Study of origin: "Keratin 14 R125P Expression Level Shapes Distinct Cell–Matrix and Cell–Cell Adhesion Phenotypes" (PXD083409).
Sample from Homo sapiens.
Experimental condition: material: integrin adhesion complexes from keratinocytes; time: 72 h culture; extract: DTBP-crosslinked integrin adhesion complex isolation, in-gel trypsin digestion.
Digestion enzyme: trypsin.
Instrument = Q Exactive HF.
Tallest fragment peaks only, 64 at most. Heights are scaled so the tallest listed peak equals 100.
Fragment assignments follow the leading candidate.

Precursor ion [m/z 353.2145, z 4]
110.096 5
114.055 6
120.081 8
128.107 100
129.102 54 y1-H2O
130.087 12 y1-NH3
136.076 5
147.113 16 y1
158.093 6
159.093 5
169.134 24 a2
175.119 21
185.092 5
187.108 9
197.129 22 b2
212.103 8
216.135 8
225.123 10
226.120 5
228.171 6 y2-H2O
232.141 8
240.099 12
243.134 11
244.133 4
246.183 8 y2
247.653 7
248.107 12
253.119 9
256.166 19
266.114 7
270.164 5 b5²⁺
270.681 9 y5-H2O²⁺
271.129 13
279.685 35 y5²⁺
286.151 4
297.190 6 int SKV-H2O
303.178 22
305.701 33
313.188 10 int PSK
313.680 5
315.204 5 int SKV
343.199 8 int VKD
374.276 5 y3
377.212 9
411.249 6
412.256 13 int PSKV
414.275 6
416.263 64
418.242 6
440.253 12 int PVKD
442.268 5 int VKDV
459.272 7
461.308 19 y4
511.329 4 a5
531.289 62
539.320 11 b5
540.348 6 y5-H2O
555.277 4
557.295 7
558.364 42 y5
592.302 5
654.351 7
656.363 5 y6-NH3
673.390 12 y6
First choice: VPVKDVVDPSKVK
Confidence: 0.99
Other possibilities: none in contention
Monoisotopic mass: 1408.8290 Da | Precursor mass error: -0.1 ppm | Explained intensity: 39% | Backbone bonds with an ion: 8 of 12 | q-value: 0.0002